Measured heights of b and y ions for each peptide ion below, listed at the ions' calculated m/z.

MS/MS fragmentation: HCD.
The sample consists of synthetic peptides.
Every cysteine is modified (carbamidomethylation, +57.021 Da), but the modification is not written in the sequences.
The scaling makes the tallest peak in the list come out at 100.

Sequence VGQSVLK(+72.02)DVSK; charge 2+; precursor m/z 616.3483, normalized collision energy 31
147.113 <75%> "y1"
157.097 <46%> "b2"
234.145 <19%> "y2"
285.156 <54%> "b3"
333.213 <19%> "y3"
372.188 <35%> "b4"
448.240 <36%> "y4"
471.256 <6%> "b5"
566.814 <6%> "y10^2"
584.340 <3%> "b6"
648.356 <52%> "y5"
761.440 <69%> "y6"
860.509 <37%> "y7"
899.483 <5%> "b8"
947.541 <100%> "y8"
1085.584 <2%> "b10"
1132.621 <22%> "y10"

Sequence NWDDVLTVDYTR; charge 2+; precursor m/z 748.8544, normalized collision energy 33
175.119 <21%> "y1"
276.167 <6%> "y2"
301.130 <32%> "b2"
416.156 <9%> "b3"
439.230 <49%> "y3"
531.183 <19%> "b4"
554.257 <23%> "y4"
630.252 <4%> "b5"
653.325 <23%> "y5"
754.373 <70%> "y6"
867.457 <100%> "y7"
966.525 <38%> "y8"
1081.552 <46%> "y9"
1196.579 <95%> "y10"
1382.659 <2%> "y11"

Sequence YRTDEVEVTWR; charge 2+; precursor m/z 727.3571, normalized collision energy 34
175.119 <100%> "y1"
320.172 <8%> "b2"
361.198 <10%> "y2"
462.246 <12%> "y3"
536.246 <55%> "b4"
561.314 <38%> "y4"
665.289 <17%> "b5"
690.357 <14%> "y5"
764.357 <14%> "b6"
789.425 <24%> "y6"
893.400 <50%> "b7"
918.468 <46%> "y7"
992.468 <27%> "b8"
1033.495 <15%> "y8"
1093.516 <27%> "b9"
1134.543 <66%> "y9"
1279.595 <8%> "b10"

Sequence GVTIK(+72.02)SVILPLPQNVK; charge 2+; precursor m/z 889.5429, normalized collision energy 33
147.113 <5%> "y1"
157.097 <6%> "b2"
246.181 <1%> "y2"
258.145 <24%> "b3"
360.224 <9%> "y3"
371.229 <7%> "b4"
488.283 <2%> "y4"
571.345 <3%> "b5"
585.336 <100%> "y5"
658.377 <3%> "b6"
698.420 <3%> "y6"
757.445 <2%> "b7"
795.472 <73%> "y7"
870.529 <2%> "b8"
908.556 <30%> "y8"
1021.640 <23%> "y9"
1120.709 <9%> "y10"
1207.741 <28%> "y11"
1407.857 <10%> "y12"

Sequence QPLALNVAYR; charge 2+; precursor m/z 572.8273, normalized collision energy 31
175.119 <33%> "y1"
226.119 <2%> "b2"
338.182 <12%> "y2"
339.203 <9%> "b3"
368.211 <1%> "y6^2"
409.219 <33%> "y3"
460.272 <1%> "y8^2"
508.288 <27%> "y4"
508.798 <9%> "y9^2"
523.324 <1%> "b5"
622.331 <100%> "y5"
735.415 <73%> "y6"
806.452 <53%> "y7"
919.536 <58%> "y8"
970.536 <1%> "b9"
1016.589 <3%> "y9"

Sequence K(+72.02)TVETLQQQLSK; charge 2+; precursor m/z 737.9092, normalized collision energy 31
147.113 <100%> "y1"
234.145 <48%> "y2"
302.171 <43%> "b2"
347.229 <22%> "y3"
401.239 <35%> "b3"
475.287 <38%> "y4"
530.282 <2%> "b4"
564.798 <2%> "b9^2"
603.346 <26%> "y5"
731.405 <22%> "y6"
844.489 <9%> "y7"
945.536 <33%> "y8"
1074.579 <34%> "y9"
1128.589 <4%> "b9"
1173.647 <52%> "y10"
1274.695 <19%> "y11"

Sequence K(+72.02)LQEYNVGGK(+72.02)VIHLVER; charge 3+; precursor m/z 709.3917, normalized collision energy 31
175.119 <24%> "y1"
304.162 <18%> "y2"
314.207 <57%> "b2"
327.190 <11%> "y5^2"
367.690 <1%> "b5^2"
383.732 <8%> "y6^2"
403.230 <31%> "y3"
433.266 <4%> "y7^2"
442.266 <30%> "b3"
516.314 <23%> "y4"
533.324 <8%> "y8^2"
561.835 <22%> "y9^2"
571.309 <15%> "b4"
590.346 <65%> "y10^2"
631.325 <5%> "b10^2"
639.880 <26%> "y11^2"
653.373 <70%> "y5"
680.859 <1%> "b11^2"
696.902 <20%> "y12^2"
734.372 <4%> "b5"
766.457 <49%> "y6"
778.433 <41%> "y13^2"
842.954 <27%> "y14^2"
865.525 <35%> "y7"
906.984 <43%> "y15^2"
963.526 <17%> "y16^2"
1004.505 <1%> "b8"
1061.526 <3%> "b9"
1065.641 <10%> "y8"
1122.663 <27%> "y9"
1179.684 <100%> "y10"
1278.753 <16%> "y11"
1360.711 <1%> "b11"
1392.796 <14%> "y12"
1555.859 <4%> "y13"
1610.854 <1%> "b13"
1684.902 <1%> "y14"

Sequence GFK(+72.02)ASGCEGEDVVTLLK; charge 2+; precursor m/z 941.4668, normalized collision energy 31
147.113 <44%> "y1"
205.097 <7%> "b2"
260.197 <12%> "y2"
373.281 <5%> "y3"
405.213 <100%> "b3"
474.329 <18%> "y4"
476.250 <37%> "b4"
563.282 <2%> "b5"
573.397 <8%> "y5"
620.304 <3%> "b6"
672.465 <9%> "y6"
912.956 <3%> "y16^2"
916.535 <6%> "y8"
973.556 <24%> "y9"
1102.599 <12%> "y10"
1262.630 <3%> "y11"
1319.651 <11%> "y12"
1406.683 <5%> "y13"
1408.605 <1%> "b13"
1677.836 <4%> "y15"

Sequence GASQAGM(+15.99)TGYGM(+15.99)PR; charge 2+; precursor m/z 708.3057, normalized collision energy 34
129.066 <47%> "b2"
175.119 <55%> "y1"
216.098 <98%> "b3"
272.172 <73%> "y2"
476.229 <66%> "y4"
639.292 <42%> "y5"
696.313 <93%> "y6"
797.361 <100%> "y7"
1001.418 <91%> "y9"
1072.455 <96%> "y10"

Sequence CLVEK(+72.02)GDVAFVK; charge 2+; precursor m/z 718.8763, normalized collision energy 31
147.113 <68%> "y1"
246.181 <45%> "y2"
373.190 <3%> "b3"
393.250 <46%> "y3"
464.287 <54%> "y4"
468.263 <6%> "y8^2"
502.233 <4%> "b4"
532.785 <10%> "y9^2"
563.355 <60%> "y5"
582.319 <2%> "y10^2"
735.404 <100%> "y7"
935.520 <48%> "y8"
973.466 <1%> "b8"
1064.562 <33%> "y9"
1163.631 <18%> "y10"

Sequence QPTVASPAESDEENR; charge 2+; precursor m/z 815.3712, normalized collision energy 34
175.119 <19%> "y1"
226.119 <7%> "b2"
289.162 <14%> "y2"
327.166 <6%> "b3"
418.204 <7%> "y3"
426.235 <3%> "b4"
497.272 <1%> "b5"
523.723 <10%> "y9^2"
547.247 <24%> "y4"
567.239 <3%> "y10^2"
584.304 <1%> "b6"
662.274 <4%> "y5"
749.306 <19%> "y6"
752.394 <1%> "b8"
878.349 <11%> "y7"
949.386 <12%> "y8"
1046.438 <100%> "y9"
1133.471 <62%> "y10"
1204.508 <60%> "y11"
1303.576 <10%> "y12"
1404.624 <31%> "y13"
1455.623 <1%> "b14"
1501.677 <1%> "y14"